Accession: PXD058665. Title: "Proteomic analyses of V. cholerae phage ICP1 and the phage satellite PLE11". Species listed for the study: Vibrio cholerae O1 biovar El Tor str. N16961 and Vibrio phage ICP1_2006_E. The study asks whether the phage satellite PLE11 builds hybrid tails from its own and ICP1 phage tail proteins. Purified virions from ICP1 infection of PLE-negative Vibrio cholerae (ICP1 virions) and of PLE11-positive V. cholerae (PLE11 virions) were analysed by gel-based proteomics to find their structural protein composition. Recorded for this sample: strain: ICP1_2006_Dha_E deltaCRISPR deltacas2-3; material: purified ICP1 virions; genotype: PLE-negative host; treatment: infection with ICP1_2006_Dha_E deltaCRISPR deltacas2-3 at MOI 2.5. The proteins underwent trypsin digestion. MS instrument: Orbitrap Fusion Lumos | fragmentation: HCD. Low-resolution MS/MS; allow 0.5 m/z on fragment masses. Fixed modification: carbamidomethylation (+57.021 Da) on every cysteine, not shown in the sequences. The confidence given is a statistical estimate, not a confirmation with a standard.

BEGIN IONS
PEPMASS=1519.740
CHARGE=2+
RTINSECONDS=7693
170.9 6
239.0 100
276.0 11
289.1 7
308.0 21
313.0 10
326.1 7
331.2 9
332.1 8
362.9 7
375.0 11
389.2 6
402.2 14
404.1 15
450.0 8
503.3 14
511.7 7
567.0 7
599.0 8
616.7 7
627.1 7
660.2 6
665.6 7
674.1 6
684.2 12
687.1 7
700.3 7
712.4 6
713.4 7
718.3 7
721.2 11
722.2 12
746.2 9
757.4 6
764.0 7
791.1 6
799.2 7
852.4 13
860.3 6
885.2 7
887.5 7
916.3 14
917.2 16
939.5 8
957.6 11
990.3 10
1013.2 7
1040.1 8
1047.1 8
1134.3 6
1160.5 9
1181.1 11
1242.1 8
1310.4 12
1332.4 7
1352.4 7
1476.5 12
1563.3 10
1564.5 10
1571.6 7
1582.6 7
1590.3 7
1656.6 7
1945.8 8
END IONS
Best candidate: DCQYTALLEDKILAEDEDGNEITALAK
Confidence in the match: 0.90
Modified residues: only the fixed ones
Molecular formula: C129H208N32O50S
Calculated monoisotopic mass: 3037.4438 Da
Source protein: Putative major head protein (ORF122, F1D1E5)
Location: 131-157
Residues whose order the peaks leave open: D1-C2, T5-L7, L8-D16, E17-D18, G19-I22, L25-K27
Fragment ions: b2 276.0, y3 331.2, y4 402.2, b3 404.1, y5 503.3, b4 567.0, b6-H2O 721.2, b6-NH3 722.2, b7 852.4, y9 916.3, y11 1160.5